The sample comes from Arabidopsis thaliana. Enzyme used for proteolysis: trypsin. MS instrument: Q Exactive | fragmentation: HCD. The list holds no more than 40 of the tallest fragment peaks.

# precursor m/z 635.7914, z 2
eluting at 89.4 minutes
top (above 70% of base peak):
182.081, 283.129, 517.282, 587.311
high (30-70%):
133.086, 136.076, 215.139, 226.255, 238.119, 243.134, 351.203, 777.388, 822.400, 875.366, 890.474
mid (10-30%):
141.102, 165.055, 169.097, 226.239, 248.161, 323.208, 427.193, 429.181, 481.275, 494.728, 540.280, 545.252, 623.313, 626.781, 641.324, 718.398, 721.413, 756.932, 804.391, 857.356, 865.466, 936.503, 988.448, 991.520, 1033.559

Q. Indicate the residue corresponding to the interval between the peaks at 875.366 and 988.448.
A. The distance between the peaks is 113.082, which fits the residue mass of leucine or isoleucine (L/I), 113.084.

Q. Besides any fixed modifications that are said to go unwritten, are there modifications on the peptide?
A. Yes, the peptide is modified: phosphorylation on S3.

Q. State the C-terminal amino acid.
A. Tyrosine (Y).

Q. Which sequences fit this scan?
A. APS[Phospho]LPGGSQLTY
Estimated probability: 0.98

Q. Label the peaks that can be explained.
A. y2 (283.129); y1 (182.081); b10-H3PO4 (890.474); b4-H3PO4 (351.203); b9 (875.366); b3-H3PO4 (238.119); imm Y (136.076); b9-H3PO4 (777.388); int(LT) (215.139); y8 (822.400); b10 (988.448); b9-H2O (857.356); b2 (169.097); y8-H2O (804.391); int(PGGSQL) (540.280); a2 (141.102); int(PGGSQ) (427.193); b11-H3PO4 (991.520); p-H2O++ (626.781)

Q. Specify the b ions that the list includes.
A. b2, b9 and b10.

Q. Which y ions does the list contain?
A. y1, y2 and y8.

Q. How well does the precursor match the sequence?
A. The calculated m/z equals 635.7894; accordingly, the error equals +3.2 ppm.

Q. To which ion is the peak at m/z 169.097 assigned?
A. m/z 169.097 = b2; the first 2 residues (AP), charge 1+.